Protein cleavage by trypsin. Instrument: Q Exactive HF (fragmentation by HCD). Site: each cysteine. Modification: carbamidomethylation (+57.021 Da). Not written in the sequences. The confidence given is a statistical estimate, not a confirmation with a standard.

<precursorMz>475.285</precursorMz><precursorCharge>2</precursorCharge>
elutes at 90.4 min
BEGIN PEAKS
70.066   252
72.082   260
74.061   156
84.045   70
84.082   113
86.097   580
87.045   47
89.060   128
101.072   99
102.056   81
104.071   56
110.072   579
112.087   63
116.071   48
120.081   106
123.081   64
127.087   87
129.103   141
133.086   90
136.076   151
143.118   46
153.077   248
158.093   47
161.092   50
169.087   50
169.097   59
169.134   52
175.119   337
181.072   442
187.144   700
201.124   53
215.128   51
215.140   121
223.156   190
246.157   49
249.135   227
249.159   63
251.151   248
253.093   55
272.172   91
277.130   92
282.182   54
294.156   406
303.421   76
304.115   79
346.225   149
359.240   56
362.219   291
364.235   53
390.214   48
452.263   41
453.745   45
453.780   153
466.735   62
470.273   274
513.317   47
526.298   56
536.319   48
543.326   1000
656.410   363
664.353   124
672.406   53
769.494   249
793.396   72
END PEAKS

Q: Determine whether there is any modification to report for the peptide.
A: Reportable modification: yes; carbamylation on the N-terminus.

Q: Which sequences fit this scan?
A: (carb)-HLLPALSR (prob. 85%)

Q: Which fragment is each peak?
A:
mz,ion
175.12,y1
543.33,y5
656.41,y6
769.49,y7
181.07,b1
294.16,b2
158.09,y1-NH3
215.13,y4-NH3^2
526.30,y5-NH3
153.08,a1
169.10,int PA
201.12,int LS
282.18,int LPA
70.07,P immonium
86.10,L/I immonium
110.07,H immonium
112.09,R-NH3 immonium

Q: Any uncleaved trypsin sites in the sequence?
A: No.

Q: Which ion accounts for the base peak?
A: Identity of m/z 543.326: y5 - the last 5 residues (PALSR), charge 1+.